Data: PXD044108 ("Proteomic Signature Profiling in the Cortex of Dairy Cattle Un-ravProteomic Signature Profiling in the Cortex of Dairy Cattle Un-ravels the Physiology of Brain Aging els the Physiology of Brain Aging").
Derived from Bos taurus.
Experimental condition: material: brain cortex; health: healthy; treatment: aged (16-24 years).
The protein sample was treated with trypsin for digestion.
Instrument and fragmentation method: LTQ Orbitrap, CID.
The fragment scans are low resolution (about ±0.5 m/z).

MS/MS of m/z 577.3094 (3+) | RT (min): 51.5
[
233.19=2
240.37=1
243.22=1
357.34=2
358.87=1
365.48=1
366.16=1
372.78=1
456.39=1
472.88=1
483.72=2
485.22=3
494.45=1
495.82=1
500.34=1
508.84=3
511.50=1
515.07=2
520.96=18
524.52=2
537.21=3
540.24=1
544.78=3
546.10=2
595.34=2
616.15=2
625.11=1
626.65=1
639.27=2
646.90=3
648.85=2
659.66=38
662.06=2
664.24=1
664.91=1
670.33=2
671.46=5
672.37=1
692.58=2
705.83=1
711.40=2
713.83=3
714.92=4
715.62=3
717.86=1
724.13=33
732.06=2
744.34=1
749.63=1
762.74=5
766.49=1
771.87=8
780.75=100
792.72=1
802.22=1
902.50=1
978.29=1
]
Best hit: AVLESDEEQGQKLRK, 99%
Precursor mass error: +3.3 ppm
Protein match: Secernin-1 (SCRN1, P83939)
Location: 356-370
Measured neutral mass: 1728.906 Da
Stretches of unproven order: A1-V2, D6-K15
Annotated peaks:
mz,ion
780.75,y13++
659.66,y11++
724.13,y12++
520.96,b10-H2O++ or y13+++
771.87,y13-NH3++ or y13-H2O++
616.15,y10++